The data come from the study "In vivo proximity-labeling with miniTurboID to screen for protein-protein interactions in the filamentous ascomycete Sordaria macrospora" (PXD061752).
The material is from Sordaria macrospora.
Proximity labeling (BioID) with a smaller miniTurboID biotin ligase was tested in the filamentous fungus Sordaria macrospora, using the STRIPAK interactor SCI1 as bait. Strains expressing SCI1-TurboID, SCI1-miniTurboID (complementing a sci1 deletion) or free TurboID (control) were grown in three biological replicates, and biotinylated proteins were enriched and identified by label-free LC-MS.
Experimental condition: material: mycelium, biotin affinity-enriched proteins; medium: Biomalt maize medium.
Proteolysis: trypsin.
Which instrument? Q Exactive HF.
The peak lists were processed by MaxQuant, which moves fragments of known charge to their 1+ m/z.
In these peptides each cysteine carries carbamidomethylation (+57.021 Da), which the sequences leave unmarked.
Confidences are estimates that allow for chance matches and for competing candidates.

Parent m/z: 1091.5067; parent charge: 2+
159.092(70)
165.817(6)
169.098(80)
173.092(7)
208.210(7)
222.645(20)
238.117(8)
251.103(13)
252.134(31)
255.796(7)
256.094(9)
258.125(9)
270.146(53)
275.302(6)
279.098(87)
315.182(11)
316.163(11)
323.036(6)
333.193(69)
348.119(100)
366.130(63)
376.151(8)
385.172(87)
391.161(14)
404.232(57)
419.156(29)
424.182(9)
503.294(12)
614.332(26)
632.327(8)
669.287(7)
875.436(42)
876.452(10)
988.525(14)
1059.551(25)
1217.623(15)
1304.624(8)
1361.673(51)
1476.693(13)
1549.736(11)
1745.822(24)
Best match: YDSAPATDGSGTALGWT[Formyl]VAWK
P(correct): 0.90
Modifications: formylation on T17
Molecular formula: C98H140N24O33
Monoisotopic mass: 2181.0015 Da
Precursor error: -1.2 ppm
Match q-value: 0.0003
Taxon: Streptomyces avidinii
Observed mass: 2180.999 Da
Order not fixed by the main ion series: Y1-D2, P5-T7, G9-S10, G11-T12, G15-W16, W20-K21
Peaks accounted for:
mz,ion
348.119,b3-H2O
279.098,b2
385.172,int. PATD
169.098,int. AP
159.092,immonium W
333.193,y2
366.130,b3
404.232,y3
1361.673,y13
875.436,y7
419.156,b4-H2O
614.332,y5-H2O
1059.551,y9
1745.822,y17
1217.623,y11
988.525,y8
1476.693,y14
251.103,a2
503.294,y4
316.163,y2-NH3
315.182,y2-H2O
632.327,y5
173.092,int. AT